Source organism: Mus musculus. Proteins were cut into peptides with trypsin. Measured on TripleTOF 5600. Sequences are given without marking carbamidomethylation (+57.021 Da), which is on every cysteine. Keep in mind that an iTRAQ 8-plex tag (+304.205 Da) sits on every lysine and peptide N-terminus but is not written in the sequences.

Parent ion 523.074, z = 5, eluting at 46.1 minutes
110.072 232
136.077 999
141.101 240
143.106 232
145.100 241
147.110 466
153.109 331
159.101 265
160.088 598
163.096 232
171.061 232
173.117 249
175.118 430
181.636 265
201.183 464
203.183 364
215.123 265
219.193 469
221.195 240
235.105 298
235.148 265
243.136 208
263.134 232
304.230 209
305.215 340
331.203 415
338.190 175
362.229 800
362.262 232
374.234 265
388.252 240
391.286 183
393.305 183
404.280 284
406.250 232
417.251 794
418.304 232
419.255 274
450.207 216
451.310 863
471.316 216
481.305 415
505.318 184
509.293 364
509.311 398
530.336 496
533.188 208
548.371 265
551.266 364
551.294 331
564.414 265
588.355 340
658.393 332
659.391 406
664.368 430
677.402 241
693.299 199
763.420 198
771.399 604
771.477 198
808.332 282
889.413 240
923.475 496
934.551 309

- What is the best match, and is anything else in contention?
  GFFDPNTHENLTYLQLLER, probability 99%

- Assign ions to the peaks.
    136.077 Imm-Y
  362.229 b1
  417.251 y3
  771.399 b4
  530.336 y4
  175.118 y1
  481.305 a2
  509.311 b2
  509.293 y8-H2O(2+)
  305.215 intact tag
  658.393 y5
  934.551 y7
  110.072 Imm-H
  693.299 internal PNTHEN
  771.477 y6